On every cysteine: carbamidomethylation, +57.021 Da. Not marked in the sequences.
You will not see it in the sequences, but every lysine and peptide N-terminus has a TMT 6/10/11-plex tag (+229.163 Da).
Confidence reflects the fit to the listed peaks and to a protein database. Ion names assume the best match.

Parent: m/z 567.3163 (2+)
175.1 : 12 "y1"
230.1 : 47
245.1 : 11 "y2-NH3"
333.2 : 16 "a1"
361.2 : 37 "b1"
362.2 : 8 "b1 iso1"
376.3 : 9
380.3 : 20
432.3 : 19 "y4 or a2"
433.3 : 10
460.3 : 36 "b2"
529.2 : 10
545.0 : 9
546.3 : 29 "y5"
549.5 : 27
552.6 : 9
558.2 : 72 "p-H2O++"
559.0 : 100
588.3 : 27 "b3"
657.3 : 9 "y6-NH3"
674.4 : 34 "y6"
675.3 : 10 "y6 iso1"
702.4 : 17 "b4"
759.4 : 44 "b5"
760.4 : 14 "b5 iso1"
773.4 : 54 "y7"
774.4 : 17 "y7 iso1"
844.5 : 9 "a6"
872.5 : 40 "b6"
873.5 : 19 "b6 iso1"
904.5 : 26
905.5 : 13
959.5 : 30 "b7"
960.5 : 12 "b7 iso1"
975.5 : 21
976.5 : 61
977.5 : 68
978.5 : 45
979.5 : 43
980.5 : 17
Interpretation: MVQNGLSR - 99%
Modifications: only the fixed ones
Formula: C44[13C]4H85N14[15N]O14S
Calculated monoisotopic mass: 1132.6226 Da
Mass error: -4.0 ppm
Source protein: Pyruvate carboxylase, mitochondrial (PC, P11498)
Residues: 921-928
Peptide ends: one end was not made by the enzyme

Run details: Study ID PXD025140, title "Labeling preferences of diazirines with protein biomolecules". The sample under study is from Homo sapiens. Sample details: strain: SK-N-SH; material: cells; extract: streptavidin enrichment of probe-labelled proteins, tryptic peptides; fraction: fraction 3. Digestion enzyme: trypsin. Instrument: Orbitrap Fusion (fragmentation by CID). Fragment masses are of low resolution, good to about 0.5 m/z.